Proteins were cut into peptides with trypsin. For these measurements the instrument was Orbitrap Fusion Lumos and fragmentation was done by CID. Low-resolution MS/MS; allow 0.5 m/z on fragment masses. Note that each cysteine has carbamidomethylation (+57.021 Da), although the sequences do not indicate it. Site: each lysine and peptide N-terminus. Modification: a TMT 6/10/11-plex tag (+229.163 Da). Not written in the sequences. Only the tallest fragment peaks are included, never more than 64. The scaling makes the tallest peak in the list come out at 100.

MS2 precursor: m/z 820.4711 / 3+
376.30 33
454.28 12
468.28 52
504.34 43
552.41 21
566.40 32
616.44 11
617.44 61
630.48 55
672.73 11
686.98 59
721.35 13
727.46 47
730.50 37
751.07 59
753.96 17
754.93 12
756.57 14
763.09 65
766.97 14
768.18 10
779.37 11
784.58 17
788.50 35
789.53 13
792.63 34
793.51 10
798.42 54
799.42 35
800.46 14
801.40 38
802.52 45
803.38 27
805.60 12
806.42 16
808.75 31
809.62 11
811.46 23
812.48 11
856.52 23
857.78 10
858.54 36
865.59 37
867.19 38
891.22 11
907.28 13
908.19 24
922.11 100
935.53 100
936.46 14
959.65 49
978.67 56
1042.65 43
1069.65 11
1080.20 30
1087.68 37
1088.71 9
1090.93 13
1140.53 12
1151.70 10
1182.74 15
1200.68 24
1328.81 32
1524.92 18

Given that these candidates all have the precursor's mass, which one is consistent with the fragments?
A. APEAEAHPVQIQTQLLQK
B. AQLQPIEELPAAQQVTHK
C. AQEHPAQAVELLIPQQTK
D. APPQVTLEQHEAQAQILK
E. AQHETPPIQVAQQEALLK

A (APEAEAHPVQIQTQLLQK).

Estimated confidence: high, 99%
Assigned peaks: 376.30 y1; 468.28 b7++; 504.34 y2; 566.40 b9++; 617.44 y3; 630.48 b10++; 686.98 b11++; 727.46 b5; 730.50 y4; 751.07 b12++; 753.96 y11-H2O++; 763.09 y11++; 792.63 b13-H2O++; 798.42 b6; 799.42 b6 13C; 801.40 b13++; 856.52 b14-H2O++; 858.54 y5; 865.59 b14++; 867.19 y13++; 922.11 b15++; 935.53 b7; 936.46 b7 13C; 959.65 y6; 978.67 b16++; 1042.65 b17++; 1069.65 y7-H2O; 1080.20 y17++; 1087.68 y7; 1088.71 y7 13C; 1182.74 y8-H2O; 1200.68 y8; 1328.81 y9; 1524.92 y11